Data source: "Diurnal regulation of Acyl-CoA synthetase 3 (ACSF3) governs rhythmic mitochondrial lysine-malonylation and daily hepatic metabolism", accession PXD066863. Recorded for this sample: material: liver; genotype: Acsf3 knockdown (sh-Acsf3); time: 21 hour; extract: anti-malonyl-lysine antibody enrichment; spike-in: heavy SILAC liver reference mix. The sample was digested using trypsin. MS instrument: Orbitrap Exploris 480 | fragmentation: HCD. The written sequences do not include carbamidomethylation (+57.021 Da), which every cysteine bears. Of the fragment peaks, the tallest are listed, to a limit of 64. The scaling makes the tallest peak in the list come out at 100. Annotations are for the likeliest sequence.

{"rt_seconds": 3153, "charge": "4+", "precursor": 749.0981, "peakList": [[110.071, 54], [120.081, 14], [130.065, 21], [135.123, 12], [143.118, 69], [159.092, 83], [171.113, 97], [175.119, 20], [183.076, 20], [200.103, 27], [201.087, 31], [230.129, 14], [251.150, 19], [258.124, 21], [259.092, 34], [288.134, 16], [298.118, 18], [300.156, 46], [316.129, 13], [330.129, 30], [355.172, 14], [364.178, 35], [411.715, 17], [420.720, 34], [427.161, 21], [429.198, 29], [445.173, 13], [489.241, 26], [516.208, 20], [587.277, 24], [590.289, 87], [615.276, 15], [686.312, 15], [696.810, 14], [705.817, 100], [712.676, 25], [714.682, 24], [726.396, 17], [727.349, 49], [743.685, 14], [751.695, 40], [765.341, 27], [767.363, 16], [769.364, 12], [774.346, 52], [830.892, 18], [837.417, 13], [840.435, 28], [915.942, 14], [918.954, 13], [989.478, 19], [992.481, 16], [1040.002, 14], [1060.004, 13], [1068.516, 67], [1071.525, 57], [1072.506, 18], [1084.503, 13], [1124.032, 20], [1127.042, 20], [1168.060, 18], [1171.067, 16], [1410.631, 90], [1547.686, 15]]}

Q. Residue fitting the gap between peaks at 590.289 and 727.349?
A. Here the gap is 137.060, a match for histidine (H) with its residue mass of 137.059.

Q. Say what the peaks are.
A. y1 +R 175.119 | y4 +ANE 489.241 | y5 +T 590.289 | y6 +H 727.349 | y6++ 364.178 | y7 +I 840.435 | y7++ 420.720 | y9 +ED 1084.503 | y12 +PND 1410.631 | y12++ 705.817 | y13 +H 1547.686 | y13++ 774.346 | y14++ +L 830.892 | b2 +VA 171.113 | b3 +E 300.156 | b4 +E 429.198 | b5 +W 615.276 | b6 +A 686.312 | y6-H2O++ 355.172 | y7-H2O++ 411.715 | y12-H2O++ 696.810 | y13-H2O++ 765.341 | a2 143.118 | int AE-H2O 183.076 | int AQ 200.103 | int AE 201.087 | int WA-CO 230.129 | int LH 251.150 | int WA 258.124 | int EE 259.092 | int EW-CO 288.134 | int EW-H2O 298.118 | int EW 316.129 | int AEE 330.129 | int EEW-H2O 427.161 | int EEW 445.173 | int AEEW 516.208 | imm. H 110.071 | imm. F 120.081 | imm. W 159.092

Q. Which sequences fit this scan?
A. VAEEWAQGTFK(mal)LHPNDEDIHTANER - 99%

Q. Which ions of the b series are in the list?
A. b2, b3, b4, b5 and b6.